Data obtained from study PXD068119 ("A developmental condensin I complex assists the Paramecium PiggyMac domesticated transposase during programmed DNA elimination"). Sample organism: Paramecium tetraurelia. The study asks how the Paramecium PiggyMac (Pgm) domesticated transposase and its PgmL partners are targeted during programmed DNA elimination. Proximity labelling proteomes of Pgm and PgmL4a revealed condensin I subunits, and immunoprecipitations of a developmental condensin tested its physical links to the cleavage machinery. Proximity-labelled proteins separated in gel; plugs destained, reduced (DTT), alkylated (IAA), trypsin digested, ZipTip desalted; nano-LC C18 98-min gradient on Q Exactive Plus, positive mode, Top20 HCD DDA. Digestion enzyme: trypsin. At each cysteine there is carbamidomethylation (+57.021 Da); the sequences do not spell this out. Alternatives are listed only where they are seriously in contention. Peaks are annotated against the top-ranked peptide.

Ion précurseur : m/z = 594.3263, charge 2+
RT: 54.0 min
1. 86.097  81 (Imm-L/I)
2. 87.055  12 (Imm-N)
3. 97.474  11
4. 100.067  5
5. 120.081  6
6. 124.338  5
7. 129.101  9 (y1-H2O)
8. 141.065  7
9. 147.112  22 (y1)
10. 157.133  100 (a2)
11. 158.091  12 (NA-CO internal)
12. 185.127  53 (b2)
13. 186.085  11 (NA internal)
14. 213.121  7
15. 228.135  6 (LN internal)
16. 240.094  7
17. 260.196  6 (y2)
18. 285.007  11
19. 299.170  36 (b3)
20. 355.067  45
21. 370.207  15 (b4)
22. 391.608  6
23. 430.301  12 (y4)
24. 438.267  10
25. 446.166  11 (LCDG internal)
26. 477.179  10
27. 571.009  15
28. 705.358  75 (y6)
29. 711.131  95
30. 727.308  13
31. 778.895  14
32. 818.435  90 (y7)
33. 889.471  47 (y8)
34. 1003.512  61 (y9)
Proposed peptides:
- ALNALCDGLIK 0.99
Formula: C51H90N14O16S
Bond coverage: 7 of 10
Precursor neutral mass: 1186.638 Da